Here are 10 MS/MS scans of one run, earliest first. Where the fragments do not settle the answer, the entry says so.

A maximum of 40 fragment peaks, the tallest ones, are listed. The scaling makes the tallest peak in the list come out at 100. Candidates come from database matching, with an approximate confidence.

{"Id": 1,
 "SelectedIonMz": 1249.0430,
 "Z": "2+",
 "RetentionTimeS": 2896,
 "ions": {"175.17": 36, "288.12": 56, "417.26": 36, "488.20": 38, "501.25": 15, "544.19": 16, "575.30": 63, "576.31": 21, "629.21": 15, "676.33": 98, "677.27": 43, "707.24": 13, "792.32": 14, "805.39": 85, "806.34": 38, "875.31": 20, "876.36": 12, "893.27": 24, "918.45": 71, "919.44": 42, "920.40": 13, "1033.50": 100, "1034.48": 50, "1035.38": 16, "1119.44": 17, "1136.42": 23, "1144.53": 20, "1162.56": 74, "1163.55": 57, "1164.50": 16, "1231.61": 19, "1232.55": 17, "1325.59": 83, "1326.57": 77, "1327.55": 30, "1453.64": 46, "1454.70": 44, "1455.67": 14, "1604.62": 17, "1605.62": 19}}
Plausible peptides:
1. AEDQGQYTC(triox)KYEDLETSAELR [moderate]
Precursor neutral mass: 2496.071 Da
Annotation:
mz,ion
175.17,y1
288.12,a3 or y2
417.26,y3
488.20,y4
501.25,b5
575.30,y5
576.31,y5 M+1
629.21,b6
676.33,y6
677.27,y6 M+1
792.32,b7
805.39,y7
806.34,y7 M+1
875.31,b8-H2O
893.27,b8
918.45,y8
919.44,y8 M+1
1033.50,y9
1034.48,y9 M+1
1144.53,y10-H2O
1162.56,y10
1163.55,y10 M+1
1325.59,y11
1326.57,y11 M+1
1453.64,y12
1454.70,y12 M+1
1604.62,y13
1605.62,y13 M+1

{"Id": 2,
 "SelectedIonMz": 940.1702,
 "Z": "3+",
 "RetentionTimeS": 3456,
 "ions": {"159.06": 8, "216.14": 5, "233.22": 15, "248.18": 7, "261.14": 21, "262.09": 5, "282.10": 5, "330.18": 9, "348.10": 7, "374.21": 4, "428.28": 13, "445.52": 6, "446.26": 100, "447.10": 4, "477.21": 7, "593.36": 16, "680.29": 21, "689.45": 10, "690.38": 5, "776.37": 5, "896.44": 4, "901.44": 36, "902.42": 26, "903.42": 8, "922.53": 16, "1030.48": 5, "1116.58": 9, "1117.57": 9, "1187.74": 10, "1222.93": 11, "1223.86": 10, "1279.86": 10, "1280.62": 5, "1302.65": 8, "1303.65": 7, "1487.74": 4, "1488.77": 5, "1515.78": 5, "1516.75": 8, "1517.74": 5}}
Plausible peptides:
1. LFIAYQGRPTPTAVWSKPDSN(deam)LSLR [very weak]
2. LFIAYQ(deam)GRPTPTAVWSKPDSNLSLR [very weak]
Precursor neutral mass: 2817.489 Da
Annotation for the first candidate:
mz,ion
159.06,imm W
233.22,a2
261.14,b2
374.21,b3
428.28,b4-NH3
445.52,b4
689.45,y19-H2O+++ or y19-NH3+++
776.37,b7-NH3
1030.48,y9
1187.74,y21++
1222.93,b22++ or y22++
1279.86,y23++
1515.78,b14

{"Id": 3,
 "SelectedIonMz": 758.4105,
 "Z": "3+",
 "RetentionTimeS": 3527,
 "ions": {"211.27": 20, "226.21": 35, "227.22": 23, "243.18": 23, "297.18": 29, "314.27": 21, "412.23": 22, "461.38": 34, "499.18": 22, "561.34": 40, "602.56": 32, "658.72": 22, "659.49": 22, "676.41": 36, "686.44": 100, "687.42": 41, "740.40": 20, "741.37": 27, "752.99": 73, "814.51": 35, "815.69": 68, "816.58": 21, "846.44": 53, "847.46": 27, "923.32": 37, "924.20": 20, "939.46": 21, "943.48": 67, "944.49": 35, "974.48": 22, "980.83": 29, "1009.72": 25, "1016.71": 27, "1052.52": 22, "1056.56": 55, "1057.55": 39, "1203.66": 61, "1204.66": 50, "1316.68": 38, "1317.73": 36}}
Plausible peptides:
1. QNAN(deam)SQLSILFIEKPQGGTVK [moderate]
2. QN(deam)ANSQLSILFIEKPQGGTVK [very weak]
3. Q(deam)NANSQLSILFIEKPQGGTVK [very weak]
Protein: Myosin-binding protein C, slow-type (MYBPC1, Q00872)
Precursor neutral mass: 2272.210 Da
Annotation for the first candidate:
mz,ion
243.18,b2
297.18,b3-NH3
314.27,b3
412.23,b4-NH3
461.38,y5
499.18,b5-NH3
602.56,y11++
658.72,y12++
686.44,y7
687.42,y7 M+1
740.40,b7-NH3
814.51,y8
815.69,y15++
923.32,y17++
939.46,b9-H2O
943.48,y9
944.49,y9 M+1
980.83,y18++
1052.52,b10-H2O
1056.56,y10
1057.55,y10 M+1
1203.66,y11
1204.66,y11 M+1
1316.68,y12
1317.73,y12 M+1

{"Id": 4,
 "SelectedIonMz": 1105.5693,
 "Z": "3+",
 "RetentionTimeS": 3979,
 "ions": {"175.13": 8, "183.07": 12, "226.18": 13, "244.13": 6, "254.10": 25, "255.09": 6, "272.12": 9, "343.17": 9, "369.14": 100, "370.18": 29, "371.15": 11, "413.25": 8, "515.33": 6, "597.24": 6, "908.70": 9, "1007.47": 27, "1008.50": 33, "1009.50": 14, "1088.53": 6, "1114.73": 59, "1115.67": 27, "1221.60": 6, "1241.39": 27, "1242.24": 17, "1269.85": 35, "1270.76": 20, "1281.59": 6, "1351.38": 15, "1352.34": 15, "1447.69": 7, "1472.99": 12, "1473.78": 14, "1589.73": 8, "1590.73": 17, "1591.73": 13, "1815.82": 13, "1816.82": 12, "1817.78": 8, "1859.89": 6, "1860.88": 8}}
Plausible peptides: none found
Precursor neutral mass: 3313.686 Da

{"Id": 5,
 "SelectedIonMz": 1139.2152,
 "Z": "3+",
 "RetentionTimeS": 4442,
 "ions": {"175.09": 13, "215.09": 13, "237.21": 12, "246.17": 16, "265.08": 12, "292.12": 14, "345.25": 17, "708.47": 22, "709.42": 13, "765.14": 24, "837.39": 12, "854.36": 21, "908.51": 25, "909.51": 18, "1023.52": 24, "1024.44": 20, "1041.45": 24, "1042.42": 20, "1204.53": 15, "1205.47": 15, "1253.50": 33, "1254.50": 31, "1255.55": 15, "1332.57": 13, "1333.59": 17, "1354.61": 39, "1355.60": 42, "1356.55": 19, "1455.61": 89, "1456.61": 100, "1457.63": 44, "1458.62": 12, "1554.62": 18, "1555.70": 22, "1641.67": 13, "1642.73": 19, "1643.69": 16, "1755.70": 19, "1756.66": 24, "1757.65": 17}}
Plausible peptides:
1. YTFESDKGLYQLTINSVTTDDDAEYTVVAR at M+1 [strong]
Mods: none
Theoretical neutral mass: 3413.6151 Da
Backbone bonds with an ion: 17 of 29
Protein: Titin (TTN, Q8WZ42)
Precursor neutral mass: 3414.624 Da (M+1 peak)
Annotation:
mz,ion
175.09,y1
246.17,y2
265.08,b2
345.25,y3
708.47,y6
709.42,y6 M+1
837.39,y7
854.36,b7-NH3
908.51,y8
909.51,y8 M+1
1023.52,y9
1041.45,b9
1204.53,b10
1253.50,y11
1254.50,y11 M+1
1332.57,b11
1354.61,y12
1455.61,y13
1456.61,y13 M+1
1554.62,y14
1641.67,y15
1642.73,b14-NH3
1643.69,b14-NH3 M+1
1755.70,y16
1756.66,y16 M+1

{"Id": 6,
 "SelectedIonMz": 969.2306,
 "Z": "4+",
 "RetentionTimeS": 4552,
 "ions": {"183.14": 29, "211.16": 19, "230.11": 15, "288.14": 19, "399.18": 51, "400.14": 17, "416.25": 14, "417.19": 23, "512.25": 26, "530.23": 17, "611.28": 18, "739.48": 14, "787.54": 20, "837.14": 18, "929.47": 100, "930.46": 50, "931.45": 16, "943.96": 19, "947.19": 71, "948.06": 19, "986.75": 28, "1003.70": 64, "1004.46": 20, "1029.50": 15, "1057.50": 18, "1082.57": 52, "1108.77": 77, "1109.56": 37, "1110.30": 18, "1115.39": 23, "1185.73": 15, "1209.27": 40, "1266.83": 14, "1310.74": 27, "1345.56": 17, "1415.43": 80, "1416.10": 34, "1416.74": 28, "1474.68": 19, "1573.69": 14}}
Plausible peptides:
1. ETADLVWTKPLSDGGSPILGYVVEC(cam)QKPGTAQWNR at M+1 [weak]
Precursor neutral mass: 3872.893 Da (M+1 peak)
Annotation:
mz,ion
399.18,b4-H2O
400.14,b4-H2O M+1
417.19,b4
512.25,b5-H2O
530.23,b5
611.28,b6-H2O
739.48,y19+++
837.14,y14++
929.47,y8
930.46,y8 M+1
943.96,y26+++
947.19,y16++
986.75,y27+++
1003.70,y17++
1057.50,y9
1082.57,y29+++
1108.77,y19++
1115.39,y30+++
1185.73,y10
1209.27,y22++
1266.83,y23++
1345.56,y11
1415.43,y26++
1474.68,y12
1573.69,y13

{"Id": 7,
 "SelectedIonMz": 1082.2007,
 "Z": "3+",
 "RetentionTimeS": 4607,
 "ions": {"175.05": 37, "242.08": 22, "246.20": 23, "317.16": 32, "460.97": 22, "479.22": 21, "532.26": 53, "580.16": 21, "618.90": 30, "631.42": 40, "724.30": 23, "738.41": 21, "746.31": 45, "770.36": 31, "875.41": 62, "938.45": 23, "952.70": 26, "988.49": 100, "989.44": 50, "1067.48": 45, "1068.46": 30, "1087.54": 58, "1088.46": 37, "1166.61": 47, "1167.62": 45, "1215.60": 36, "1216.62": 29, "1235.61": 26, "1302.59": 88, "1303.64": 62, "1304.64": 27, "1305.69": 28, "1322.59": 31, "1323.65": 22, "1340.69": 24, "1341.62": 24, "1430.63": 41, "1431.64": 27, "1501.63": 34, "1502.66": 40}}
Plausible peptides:
1. TPQGPVSATVEVSSPTGFAQSQ(deam)VLEDVSQAAR [weak]
2. TPQGPVSATVEVSSPTGFAQ(deam)SQVLEDVSQAAR [very weak]
3. TPQGPVSATVEVSSPTGFAQSQVLEDVSQAAR at M+1 [very weak]
Protein: Synemin (SYNM, O15061)
Precursor neutral mass: 3243.580 Da
Annotation for the first candidate:
mz,ion
175.05,y1
246.20,y2
317.16,y3
532.26,y5
580.16,b6
631.42,y6
738.41,b8
746.31,y7
770.36,b16++
875.41,y8
938.45,b10
952.70,y18++
988.49,y9
989.44,y9 M+1
1067.48,b11
1068.46,b11 M+1
1087.54,y10
1088.46,y10 M+1
1166.61,b12
1216.62,y11
1235.61,b13-H2O
1303.64,y12
1304.64,y12 M+1
1322.59,b14-H2O
1340.69,b14
1341.62,b14 M+1
1431.64,y13
1502.66,y14

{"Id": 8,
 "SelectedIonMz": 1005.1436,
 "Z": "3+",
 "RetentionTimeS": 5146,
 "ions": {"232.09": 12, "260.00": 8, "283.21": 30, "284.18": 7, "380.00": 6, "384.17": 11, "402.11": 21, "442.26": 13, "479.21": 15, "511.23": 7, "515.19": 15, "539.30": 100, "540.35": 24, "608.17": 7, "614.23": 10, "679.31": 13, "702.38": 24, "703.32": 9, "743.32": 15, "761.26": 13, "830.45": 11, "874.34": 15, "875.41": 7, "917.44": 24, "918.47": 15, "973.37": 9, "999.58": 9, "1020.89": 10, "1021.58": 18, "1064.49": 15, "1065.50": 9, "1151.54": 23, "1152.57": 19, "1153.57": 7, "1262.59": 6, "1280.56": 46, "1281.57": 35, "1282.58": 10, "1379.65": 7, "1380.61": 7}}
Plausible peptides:
1. SGDAAIVEMVPGKPMC(triox)VESFSQYPPLGR [moderate]
Precursor neutral mass: 3012.409 Da
Annotation:
mz,ion
232.09,y2
260.00,b3
384.17,b5-H2O
402.11,b5
442.26,y4
515.19,b6
539.30,y5
540.35,y5 M+1
614.23,b7
702.38,y6
703.32,y6 M+1
743.32,b8
830.45,y7
874.34,b9
875.41,b9 M+1
917.44,y8
918.47,y8 M+1
973.37,b10
1020.89,y18++
1064.49,y9
1065.50,y9 M+1
1151.54,y10
1152.57,y10 M+1
1262.59,y11-H2O
1280.56,y11
1281.57,y11 M+1
1379.65,y12

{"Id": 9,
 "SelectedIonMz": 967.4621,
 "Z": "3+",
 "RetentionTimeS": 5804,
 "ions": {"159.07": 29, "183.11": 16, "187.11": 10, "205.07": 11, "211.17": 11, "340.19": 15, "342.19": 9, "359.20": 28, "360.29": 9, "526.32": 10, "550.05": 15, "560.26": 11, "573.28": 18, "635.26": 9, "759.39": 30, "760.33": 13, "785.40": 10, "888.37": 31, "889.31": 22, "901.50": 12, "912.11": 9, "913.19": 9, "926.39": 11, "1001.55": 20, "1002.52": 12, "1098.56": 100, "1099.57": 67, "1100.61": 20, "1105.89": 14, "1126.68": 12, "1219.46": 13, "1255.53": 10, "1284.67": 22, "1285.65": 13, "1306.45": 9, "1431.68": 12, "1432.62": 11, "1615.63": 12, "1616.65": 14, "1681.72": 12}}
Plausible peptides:
1. FGEENIEVYHSYFWPLEWTIPSR at M+1 [moderate]
2. FGEEN(deam)IEVYHSYFWPLEWTIPSR [very weak]
Protein: Thioredoxin reductase 1, cytoplasmic (TXNRD1, Q16881)
Precursor neutral mass: 2899.364 Da (M+1 peak)
Annotation for the first candidate:
mz,ion
159.07,imm W
187.11,b2-H2O
205.07,b2
342.19,y3-NH3
359.20,y3
360.29,y3 M+1
550.05,y9++
560.26,b5-NH3
573.28,y5
759.39,y6
760.33,y6 M+1
888.37,y7
889.31,y7 M+1
1001.55,y8
1002.52,y8 M+1
1098.56,y9
1099.57,y9 M+1
1105.89,y17++
1219.46,y19++
1284.67,y10
1285.65,y10 M+1
1431.68,y11
1432.62,y11 M+1
1615.63,b13
1616.65,b13 M+1
1681.72,y13

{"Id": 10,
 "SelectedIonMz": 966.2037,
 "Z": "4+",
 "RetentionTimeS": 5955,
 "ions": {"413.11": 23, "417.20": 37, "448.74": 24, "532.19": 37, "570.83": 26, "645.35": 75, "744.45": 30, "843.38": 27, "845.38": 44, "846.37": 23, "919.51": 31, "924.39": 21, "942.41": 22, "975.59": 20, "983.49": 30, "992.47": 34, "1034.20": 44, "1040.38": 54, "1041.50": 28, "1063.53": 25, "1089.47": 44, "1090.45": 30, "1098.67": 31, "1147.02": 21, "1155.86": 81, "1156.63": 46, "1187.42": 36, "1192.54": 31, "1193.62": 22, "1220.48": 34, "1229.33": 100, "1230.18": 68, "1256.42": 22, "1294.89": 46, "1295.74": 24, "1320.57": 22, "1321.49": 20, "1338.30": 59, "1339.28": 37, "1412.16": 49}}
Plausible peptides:
1. RTVEGGSS(ph)SVFSMFDQTQIQEFKEAFTVIDQNR [very weak]
2. RTVEGGS(ph)SSVFSMFDQTQIQEFKEAFTVIDQNR [very weak]
3. RTVEGGSSS(ph)VFSMFDQTQIQEFKEAFTVIDQNR [very weak]
4. RT(ph)VEGGSSSVFSMFDQTQIQEFKEAFTVIDQNR [very weak]
Protein: Myosin regulatory light chain 11 (MYL11, Q96A32)
Precursor neutral mass: 3860.786 Da
Annotation for the first candidate:
mz,ion
417.20,y3
532.19,y4
645.35,y5
744.45,y6
843.38,b9-H3PO4
845.38,y7
846.37,y7 M+1
919.51,y15++
924.39,b9-NH3
942.41,b10-H3PO4
983.49,y16++
992.47,y8
1034.20,y17++
1040.38,b10
1041.50,b10 M+1
1063.53,y9
1089.47,b11-H3PO4
1090.45,b11-H3PO4 M+1
1147.02,y19-NH3++ or y19-H2O++
1155.86,y19++
1187.42,b11
1192.54,y10
1193.62,y10 M+1
1229.33,y20++
1256.42,b12-H2O
1294.89,y21++
1320.57,y11
1321.49,y11 M+1
1338.30,y22++
1412.16,y23++

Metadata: Taxonomy: Homo sapiens. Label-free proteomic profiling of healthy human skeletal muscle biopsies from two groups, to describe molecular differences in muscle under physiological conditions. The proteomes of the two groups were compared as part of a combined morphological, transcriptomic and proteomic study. Protease for the digest: trypsin. Acquired on Orbitrap Fusion Lumos with HCD. Fragments were measured at unit resolution, so match them within 0.5 m/z.